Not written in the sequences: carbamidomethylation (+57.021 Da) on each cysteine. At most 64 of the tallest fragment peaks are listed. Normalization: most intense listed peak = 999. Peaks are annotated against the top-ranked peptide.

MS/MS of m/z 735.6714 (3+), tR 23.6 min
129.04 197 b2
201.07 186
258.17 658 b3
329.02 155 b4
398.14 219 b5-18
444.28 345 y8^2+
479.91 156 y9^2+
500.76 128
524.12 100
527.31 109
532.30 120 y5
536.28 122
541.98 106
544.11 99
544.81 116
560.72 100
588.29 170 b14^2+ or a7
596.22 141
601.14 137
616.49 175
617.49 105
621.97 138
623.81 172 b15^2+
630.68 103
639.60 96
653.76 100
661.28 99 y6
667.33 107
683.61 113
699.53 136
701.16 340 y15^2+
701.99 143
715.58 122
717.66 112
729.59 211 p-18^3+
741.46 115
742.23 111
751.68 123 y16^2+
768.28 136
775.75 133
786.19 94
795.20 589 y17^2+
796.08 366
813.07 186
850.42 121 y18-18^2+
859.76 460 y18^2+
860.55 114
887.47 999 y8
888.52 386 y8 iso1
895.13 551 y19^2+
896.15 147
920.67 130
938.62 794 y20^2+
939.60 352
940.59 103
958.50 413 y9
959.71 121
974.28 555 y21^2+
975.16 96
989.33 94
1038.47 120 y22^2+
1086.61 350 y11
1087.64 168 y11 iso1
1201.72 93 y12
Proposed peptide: AGEASAESTGAADGAAPEEGEAKK with an M+1 precursor
Confidence in the match: 90%
Modifications: none; Formula: C88H142N26O40; Calculated monoisotopic mass: 2202.9877 Da; Residues whose order the peaks leave open: A1-G2, G10-A12, G14-A15, P17-E18, G20-K24

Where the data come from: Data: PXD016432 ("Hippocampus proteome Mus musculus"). Species of origin: Mus musculus. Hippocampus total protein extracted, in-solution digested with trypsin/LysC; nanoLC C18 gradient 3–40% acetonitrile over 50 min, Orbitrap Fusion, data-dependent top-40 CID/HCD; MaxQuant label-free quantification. The digest was prepared with trypsin. Spectra from Orbitrap Fusion ETD, fragmentation method HCD. Low-resolution MS/MS; allow 0.5 m/z on fragment masses.